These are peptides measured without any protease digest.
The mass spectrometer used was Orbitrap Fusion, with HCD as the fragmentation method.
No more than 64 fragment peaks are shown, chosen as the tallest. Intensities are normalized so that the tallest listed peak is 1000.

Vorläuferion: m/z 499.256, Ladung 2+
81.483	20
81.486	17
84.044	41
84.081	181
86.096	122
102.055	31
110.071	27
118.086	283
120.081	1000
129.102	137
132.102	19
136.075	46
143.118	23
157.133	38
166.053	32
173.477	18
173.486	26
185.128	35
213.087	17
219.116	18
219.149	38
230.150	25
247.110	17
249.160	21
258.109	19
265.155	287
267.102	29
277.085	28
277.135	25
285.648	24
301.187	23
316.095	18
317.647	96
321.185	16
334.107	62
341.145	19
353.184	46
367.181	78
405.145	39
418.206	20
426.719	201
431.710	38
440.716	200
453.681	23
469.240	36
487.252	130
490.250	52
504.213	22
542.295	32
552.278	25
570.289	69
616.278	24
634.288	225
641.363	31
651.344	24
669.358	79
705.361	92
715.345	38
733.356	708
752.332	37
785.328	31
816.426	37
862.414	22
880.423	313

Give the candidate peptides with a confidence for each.
KTAGEM(+15.99)VFV (prob. 0.99)

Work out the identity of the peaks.
ion	m/z
imm F	120.081
b7	733.356
b8	880.423
y2	265.155
y1	118.086
b6	634.288
b8²⁺	440.716
imm K-NH3	84.081
b5	487.252
b6²⁺	317.647
a7	705.361
b7-CH4SO	669.358
b7²⁺	367.181
b6-CH4SO	570.289
int(GEM(+15.99))	334.107
parent-H2O²⁺	490.250
imm E-H2O	84.044
int(AGEM(+15.99))	405.145
b7-H2O	715.345
b8-H2O²⁺	431.710
b8-CH4SO	816.426
b5-H2O	469.240
imm E	102.055
int(EM(+15.99))	277.085
b2	230.150
b6-H2O	616.278
b3	301.187
b8-H2O	862.414
int(AGE)	258.109
int(GEM(+15.99)-H2O)	316.095
int(M(+15.99)V-CO)	219.116
int(M(+15.99)V)	247.110

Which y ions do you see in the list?
y1 and y2.

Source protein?
BTB/POZ domain-containing protein 10 (BTBD10, Q9BSF8), residues 144 to 152.